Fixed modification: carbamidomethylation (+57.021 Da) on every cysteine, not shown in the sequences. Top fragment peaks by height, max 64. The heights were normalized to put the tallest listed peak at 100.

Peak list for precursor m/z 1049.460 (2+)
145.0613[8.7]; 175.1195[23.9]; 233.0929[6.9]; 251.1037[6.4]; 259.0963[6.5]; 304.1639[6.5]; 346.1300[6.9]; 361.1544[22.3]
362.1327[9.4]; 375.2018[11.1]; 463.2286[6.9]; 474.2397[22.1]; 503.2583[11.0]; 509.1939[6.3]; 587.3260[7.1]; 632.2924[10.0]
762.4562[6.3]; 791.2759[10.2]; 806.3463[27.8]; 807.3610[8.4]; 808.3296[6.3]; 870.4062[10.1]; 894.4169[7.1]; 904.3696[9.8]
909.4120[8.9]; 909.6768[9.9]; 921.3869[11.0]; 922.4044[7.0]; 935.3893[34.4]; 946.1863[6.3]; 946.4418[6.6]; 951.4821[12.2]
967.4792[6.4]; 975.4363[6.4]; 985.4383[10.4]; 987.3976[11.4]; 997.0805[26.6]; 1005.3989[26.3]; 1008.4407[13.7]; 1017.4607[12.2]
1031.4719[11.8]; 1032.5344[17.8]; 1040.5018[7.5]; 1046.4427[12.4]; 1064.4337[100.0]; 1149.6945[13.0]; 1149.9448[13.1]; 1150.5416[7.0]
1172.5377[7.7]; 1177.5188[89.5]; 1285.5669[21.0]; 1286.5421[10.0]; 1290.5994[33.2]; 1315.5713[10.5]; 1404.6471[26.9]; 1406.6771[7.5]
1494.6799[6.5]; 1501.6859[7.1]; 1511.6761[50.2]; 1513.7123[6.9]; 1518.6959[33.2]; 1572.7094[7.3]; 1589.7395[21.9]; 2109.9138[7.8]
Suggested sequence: YSEEANNLIEECE[Methyl]QAER
Confidence in the match: 80%
Competing matches: YSEEANNLIEE[Methyl]CEQAER, 5%
Positional isomers that this scan does not fully resolve.
Source protein: ERO1-like protein alpha (ERO1A, Q96HE7)
Protein positions: 120-136
Matched peaks (best match): {"y8": 1064.4337, "y9": 1177.5188, "y7": 935.3893, "y10": 1290.5994, "y12": 1518.6959, "y6": 806.3463, "y11": 1404.6471, "y1": 175.1195, "y13": 1589.7395, "b9-NH3": 1017.4607, "y3": 375.2018, "y4": 503.2583, "b8": 921.3869, "b7-NH3": 791.2759, "b8-NH3": 904.3696, "b3-H2O": 362.1327, "y13-NH3": 1572.7094, "y12-NH3": 1501.6859, "b2-H2O": 233.0929, "y2": 304.1639, "b2": 251.1037, "b4": 509.1939}

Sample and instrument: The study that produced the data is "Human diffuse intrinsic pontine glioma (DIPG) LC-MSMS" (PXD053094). The sample under study is from Homo sapiens. The sample: material: anti-Flag immunoprecipitate from whole-cell lysate; extract: Flag affinity pull-down, SDS-PAGE gel bands. Protein digestion was performed with trypsin. Spectra were acquired by HCD fragmentation; the instrument was Q Exactive HF.